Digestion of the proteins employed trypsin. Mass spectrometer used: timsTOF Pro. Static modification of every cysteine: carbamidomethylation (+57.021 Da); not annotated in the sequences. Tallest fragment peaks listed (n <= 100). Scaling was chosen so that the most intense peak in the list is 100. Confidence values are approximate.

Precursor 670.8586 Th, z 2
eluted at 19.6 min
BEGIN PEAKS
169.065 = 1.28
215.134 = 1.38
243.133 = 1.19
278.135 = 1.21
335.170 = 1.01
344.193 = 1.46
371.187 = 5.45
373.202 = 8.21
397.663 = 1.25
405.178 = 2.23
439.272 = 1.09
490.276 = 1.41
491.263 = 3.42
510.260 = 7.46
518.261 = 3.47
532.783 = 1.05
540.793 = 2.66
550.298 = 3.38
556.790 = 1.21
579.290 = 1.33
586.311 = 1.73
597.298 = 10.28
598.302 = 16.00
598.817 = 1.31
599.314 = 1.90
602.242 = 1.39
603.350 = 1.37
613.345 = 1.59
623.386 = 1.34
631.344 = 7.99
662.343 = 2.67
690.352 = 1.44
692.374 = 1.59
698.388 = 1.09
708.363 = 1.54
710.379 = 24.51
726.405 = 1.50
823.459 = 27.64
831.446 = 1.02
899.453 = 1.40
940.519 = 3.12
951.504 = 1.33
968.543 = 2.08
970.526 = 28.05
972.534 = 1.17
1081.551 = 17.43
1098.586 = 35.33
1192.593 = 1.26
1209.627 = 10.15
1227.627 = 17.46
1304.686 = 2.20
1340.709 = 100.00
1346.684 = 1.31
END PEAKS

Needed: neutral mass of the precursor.
Applying (m/z − 1.00728) × 2 yields 1339.703 Da.

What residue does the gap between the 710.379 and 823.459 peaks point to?
The gap equals 113.080 and corresponds to leucine or isoleucine (L/I), which has a residue mass of 113.084.

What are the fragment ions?
373.202 → y3 +PEK
510.260 → y4 +H
597.298 → y5 +S
710.379 → y6 +I
823.459 → y7 +L
970.526 → y8 +F
1098.586 → y9 +Q
1227.627 → y10 +E
243.133 → b2 +IE
371.187 → b3 +Q
518.261 → b4 +F
631.344 → b5 +L
831.446 → b7 +IS
579.290 → y5-H2O
692.374 → y6-H2O
1081.551 → y9-NH3
540.793 → y9-H2O^2
1209.627 → y10-H2O
613.345 → b5-H2O
726.405 → b6-H2O
951.504 → b8-NH3
215.134 → a2
662.343 → parent-NH3^2
1340.709 → parent

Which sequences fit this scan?
IEQFLISHPEK [very high]